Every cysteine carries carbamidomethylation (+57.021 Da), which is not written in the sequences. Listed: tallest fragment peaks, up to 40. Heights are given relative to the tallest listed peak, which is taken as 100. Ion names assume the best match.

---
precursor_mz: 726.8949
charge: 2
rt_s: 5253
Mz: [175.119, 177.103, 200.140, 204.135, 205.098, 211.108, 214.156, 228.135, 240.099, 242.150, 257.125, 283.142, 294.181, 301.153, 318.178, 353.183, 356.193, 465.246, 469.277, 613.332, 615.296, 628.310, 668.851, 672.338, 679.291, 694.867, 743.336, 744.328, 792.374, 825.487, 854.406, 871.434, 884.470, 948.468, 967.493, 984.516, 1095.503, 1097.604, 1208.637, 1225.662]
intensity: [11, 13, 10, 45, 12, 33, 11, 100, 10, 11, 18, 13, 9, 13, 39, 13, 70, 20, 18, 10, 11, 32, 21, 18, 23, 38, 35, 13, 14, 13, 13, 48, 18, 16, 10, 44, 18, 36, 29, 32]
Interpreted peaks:
- a2+, 200.14
- y2+, 204.14
- b2-NH3+, 211.11
- internal QL-CO, 214.16
- b2+, 228.14
- internal QL, 242.15
- internal QQ, 257.13
- y3-NH3+, 301.15
- y3+, 318.18
- b3+, 356.19
- y4+, 465.25
- b4+, 469.28
- y10++, 613.33
- y5+, 628.31
- y11-NH3++, 668.85
- y6+, 743.34
- b7+, 825.49
- y7-NH3+, 854.41
- y7+, 871.43
- y8-NH3+, 967.49
- y8+, 984.52
- y9+, 1097.60
- y10-NH3+, 1208.64
- y10+, 1225.66
Proposed peptide: VQQLLKDYFNGK
Estimated probability: 99%
Monoisotopic mass: 1451.7773 Da
Precursor mass error: -1.4 ppm
Cleavages seen: 9 of 11
Observed mass: 1451.775 Da
Residues whose order the peaks leave open: V1-Q2, G11-K12

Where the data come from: enzyme=trypsin. The spectra come from Q Exactive, and fragmentation was by HCD.